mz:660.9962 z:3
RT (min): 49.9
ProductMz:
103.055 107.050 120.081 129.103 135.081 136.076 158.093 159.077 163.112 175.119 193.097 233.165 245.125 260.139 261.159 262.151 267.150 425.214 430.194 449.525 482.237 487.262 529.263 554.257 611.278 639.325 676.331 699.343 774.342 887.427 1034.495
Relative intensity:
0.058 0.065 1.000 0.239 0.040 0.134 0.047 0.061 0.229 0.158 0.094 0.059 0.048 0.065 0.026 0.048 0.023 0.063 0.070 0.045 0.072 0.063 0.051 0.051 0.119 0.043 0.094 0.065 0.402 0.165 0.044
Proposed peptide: DAKDVFLGTFLYE[Carbamidomethyl]YSR [70%]
Peak assignments:
120.081	imm. F
136.076	imm. Y
158.093	y1-NH3
159.077	a2
175.119	y1
233.165	int FL-CO
245.125	y2-NH3
261.159	int FL
262.151	y2
425.214	y3
430.194	b4
529.263	b5
611.278	y4
676.331	b6
774.342	y5
887.427	y6
1034.495	y7

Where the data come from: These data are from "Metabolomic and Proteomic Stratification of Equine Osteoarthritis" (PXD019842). Organism(s): Equus caballus. Sample details: material: synovial fluid; extract: native (no depletion). Proteins were subjected to digestion with trypsin. The instrument in this experiment was Q Exactive.